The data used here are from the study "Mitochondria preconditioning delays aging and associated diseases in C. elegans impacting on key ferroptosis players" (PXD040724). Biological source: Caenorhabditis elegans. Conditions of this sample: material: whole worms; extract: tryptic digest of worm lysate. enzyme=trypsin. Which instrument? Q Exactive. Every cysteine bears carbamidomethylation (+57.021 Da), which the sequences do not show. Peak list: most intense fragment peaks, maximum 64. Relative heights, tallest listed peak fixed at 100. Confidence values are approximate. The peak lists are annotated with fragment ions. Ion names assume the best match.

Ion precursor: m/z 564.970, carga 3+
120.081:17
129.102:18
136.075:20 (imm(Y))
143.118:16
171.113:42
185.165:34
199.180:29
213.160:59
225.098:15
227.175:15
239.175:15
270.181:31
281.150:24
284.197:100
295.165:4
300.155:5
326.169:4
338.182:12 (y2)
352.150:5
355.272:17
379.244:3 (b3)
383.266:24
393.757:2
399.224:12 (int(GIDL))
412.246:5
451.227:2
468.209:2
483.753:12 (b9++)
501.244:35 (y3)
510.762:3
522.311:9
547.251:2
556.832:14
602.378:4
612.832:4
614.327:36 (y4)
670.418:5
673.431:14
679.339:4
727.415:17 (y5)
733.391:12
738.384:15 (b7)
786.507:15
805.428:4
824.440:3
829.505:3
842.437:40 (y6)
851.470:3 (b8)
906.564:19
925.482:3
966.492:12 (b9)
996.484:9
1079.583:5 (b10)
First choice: KHLTNSGIDLLYYR
Confidence: highly likely, 90%
Modifications: none
Elemental formula: C77H121N21O22
Theoretical neutral mass: 1691.8995 Da
Bond coverage: 7 of 13
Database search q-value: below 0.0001
Source protein: Carboxypeptidase (ctsa-2, Q94269)
Species: Caenorhabditis elegans
Order not shown by the fragments: K1-L3, T4-G7, Y13-R14